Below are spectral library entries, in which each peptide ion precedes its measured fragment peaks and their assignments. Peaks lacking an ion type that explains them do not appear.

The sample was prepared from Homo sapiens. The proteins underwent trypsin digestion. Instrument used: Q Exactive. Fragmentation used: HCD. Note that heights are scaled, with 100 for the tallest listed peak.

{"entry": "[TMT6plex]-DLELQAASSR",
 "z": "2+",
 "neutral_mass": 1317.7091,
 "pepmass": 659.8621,
 "mass_to_charge": [158.0925, 175.1190, 230.1703, 245.1246, 332.1566, 345.1972, 403.1932, 420.2194, 430.2868, 458.2816, 559.3297, 587.3241, 619.3143, 650.8586, 700.4079, 732.4019, 800.4745, 828.4716, 861.4435, 899.4998, 970.5377, 974.5297],
 "rel_int": [23, 48, 100, 18, 15, 73, 7, 16, 15, 24, 7, 97, 9, 16, 57, 36, 8, 46, 17, 29, 23, 65],
 "ann": ["y_1-NH3+", "y_1+", "cleaved tag", "y_2-NH3+", "y_3-NH3+", "b_1+", "y_4-NH3+", "y_4+", "a_2+", "b_2+", "a_3+", "b_3+", "y_6+", "precursor-H2O++", "b_4+", "y_7+", "a_5+", "b_5+", "y_8+", "b_6+", "b_7+", "y_9+"]}
Confidence in the match: 99%

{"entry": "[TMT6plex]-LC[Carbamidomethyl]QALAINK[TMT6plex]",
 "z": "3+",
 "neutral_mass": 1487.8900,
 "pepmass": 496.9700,
 "mass_to_charge": [157.1335, 185.1282, 230.1702, 315.2593, 343.2546, 376.2756, 473.2921, 475.2909, 490.3189, 503.2855, 586.3762, 603.3488, 603.4025, 631.3440, 657.4145, 674.3849, 674.4402, 702.3808, 787.4646, 787.5266, 815.4632, 886.4998],
 "rel_int": [14, 5, 69, 7, 25, 49, 14, 4, 95, 36, 7, 22, 38, 94, 7, 22, 34, 100, 6, 5, 28, 18],
 "ann": ["internal AL-CO", "internal AL", "cleaved tag", "a_1+", "b_1+", "y_1+", "y_2-NH3+", "a_2+", "y_2+", "b_2+", "y_3-NH3+", "a_3+", "y_3+", "b_3+", "y_4-NH3+", "a_4+", "y_4+", "b_4+", "a_5+", "y_5+", "b_5+", "b_6+"]}
Confidence in the match: 99%